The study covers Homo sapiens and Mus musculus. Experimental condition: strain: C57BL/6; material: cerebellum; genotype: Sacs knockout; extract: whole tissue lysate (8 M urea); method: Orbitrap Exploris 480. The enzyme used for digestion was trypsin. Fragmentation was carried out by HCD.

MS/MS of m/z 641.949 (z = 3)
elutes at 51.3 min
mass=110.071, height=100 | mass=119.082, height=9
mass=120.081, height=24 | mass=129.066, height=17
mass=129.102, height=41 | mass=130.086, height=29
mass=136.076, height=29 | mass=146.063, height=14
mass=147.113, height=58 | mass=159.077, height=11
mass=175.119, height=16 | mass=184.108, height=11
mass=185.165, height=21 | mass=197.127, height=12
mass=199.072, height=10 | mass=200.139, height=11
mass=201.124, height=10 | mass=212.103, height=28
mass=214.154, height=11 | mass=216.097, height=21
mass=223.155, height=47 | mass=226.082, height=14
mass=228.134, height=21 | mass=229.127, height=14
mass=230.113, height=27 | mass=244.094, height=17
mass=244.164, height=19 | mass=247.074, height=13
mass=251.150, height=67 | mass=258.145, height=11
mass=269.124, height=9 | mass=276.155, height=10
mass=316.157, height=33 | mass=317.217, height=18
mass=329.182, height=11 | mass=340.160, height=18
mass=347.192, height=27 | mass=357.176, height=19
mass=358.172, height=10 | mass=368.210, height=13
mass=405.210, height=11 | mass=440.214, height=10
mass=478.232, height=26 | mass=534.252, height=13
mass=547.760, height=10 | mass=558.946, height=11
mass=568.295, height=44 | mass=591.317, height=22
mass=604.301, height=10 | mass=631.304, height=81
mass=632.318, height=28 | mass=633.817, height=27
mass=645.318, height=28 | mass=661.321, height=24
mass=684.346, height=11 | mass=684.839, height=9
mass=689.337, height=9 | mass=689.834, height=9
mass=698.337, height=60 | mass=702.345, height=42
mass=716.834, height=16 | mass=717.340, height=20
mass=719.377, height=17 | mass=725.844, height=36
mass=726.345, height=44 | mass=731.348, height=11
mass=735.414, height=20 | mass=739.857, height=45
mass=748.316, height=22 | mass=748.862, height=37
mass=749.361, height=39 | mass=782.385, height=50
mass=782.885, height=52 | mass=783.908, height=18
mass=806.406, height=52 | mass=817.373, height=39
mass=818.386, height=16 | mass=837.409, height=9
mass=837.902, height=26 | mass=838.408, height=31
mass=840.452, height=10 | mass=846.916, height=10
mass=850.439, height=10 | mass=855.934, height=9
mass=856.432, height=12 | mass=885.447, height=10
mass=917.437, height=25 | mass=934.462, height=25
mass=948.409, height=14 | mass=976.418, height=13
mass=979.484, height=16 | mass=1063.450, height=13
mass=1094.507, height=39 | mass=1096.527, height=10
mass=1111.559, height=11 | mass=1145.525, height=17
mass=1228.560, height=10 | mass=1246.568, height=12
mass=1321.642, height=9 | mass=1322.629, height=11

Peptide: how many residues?
It contains 16 residues.

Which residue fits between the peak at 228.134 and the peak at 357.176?
Peak-to-peak difference 129.042; matches glutamate (E), residue mass 129.043.

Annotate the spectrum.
{"175.119": "y1 +R", "405.210": "y3 +TE", "534.252": "y4 +E", "631.304": "y5 +P", "316.157": "y5++", "702.345": "y6 +A", "817.373": "y7 +D", "948.409": "y8 +M", "228.134": "b2 +VQ", "357.176": "b3 +E", "748.316": "b6 +EFD", "976.418": "b8 +ID", "200.139": "a2", "329.182": "a3", "120.081": "F immonium"}

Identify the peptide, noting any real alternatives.
* VQEEFDIDMDAPETER (prob. 0.99)
Apparently also in the isolation window: AGTQIENIDEDFRDGLK (3+, m/z 640.98): b2 129.066, y1 147.113, b3 230.113, y3 317.217, b4 358.172, y6 735.414, y7 850.439, y8 979.484, y9 1094.507, y11 1321.642